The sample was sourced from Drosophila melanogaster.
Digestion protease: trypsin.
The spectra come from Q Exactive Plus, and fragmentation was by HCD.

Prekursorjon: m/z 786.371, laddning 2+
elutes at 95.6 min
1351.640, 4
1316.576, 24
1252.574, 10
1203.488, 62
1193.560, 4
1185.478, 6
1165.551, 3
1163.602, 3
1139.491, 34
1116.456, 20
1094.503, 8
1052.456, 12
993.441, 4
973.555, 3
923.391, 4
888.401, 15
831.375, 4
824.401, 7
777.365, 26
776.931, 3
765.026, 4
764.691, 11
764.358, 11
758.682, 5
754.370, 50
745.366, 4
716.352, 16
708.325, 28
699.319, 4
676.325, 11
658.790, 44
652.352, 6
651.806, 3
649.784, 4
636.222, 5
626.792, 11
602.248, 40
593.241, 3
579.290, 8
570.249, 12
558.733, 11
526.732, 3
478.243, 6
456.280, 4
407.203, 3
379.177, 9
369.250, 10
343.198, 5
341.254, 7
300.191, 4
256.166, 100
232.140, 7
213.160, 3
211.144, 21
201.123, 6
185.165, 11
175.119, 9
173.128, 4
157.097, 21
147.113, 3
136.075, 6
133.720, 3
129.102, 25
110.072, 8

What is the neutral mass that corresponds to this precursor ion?
1570.727 Da, from (m/z − 1.00728) × 2.

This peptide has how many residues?
14 amino acid residues.

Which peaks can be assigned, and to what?
y1: 175.119
y2: 232.140
y3: 379.177
y4: 478.243
y5: 579.290
y6: 716.352
y7: 831.375
y8: 888.401
y9: 1116.456
y9^2+: 558.733
y10: 1203.488
y10^2+: 602.248
y11: 1316.576
y11^2+: 658.790
y12^2+: 708.325
b2: 157.097
b3: 256.166
b4: 369.250
b5: 456.280
b9: 993.441
b10: 1094.503
b11: 1193.560
b13^2+: 699.319
y6-CH4SO: 652.352
y8-CH4SO: 824.401
y9-CH4SO: 1052.456
y9-CH4SO^2+: 526.732
y10-CH4SO: 1139.491
y10-H2O: 1185.478
y10-CH4SO^2+: 570.249
y10-H2O^2+: 593.241
y11-CH4SO: 1252.574
y11-CH4SO^2+: 626.792
y11-H2O^2+: 649.784
y12-CH4SO: 1351.640
y12-CH4SO^2+: 676.325
a2: 129.102
a4: 341.254
prec-CH4SO^2+: 754.370
prec-H2O^2+: 777.365
int(IS-CO): 173.128
int(VI-CO): 185.165
int(IS): 201.123
int(VI): 213.160
int(VIS): 300.191
imm. H: 110.072

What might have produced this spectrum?
GVVISC[+125.0477]GDHTVM[+15.9949]GR
Match probability: 99%
Competing matches: -

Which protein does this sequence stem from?
Sodium/potassium-transporting ATPase subunit alpha (Atpalpha, P13607), residues 274 to 287 (shared; other genes: 4).

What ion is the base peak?
The ion observed at m/z 256.166 is b3. It represents the first 3 residues (GVV), charge 1+.

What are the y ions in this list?
y1, y2, y3, y4, y5, y6, y7, y8, y9, y10, y11 and y12.

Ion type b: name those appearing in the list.
b2, b3, b4, b5, b9, b10, b11 and b13.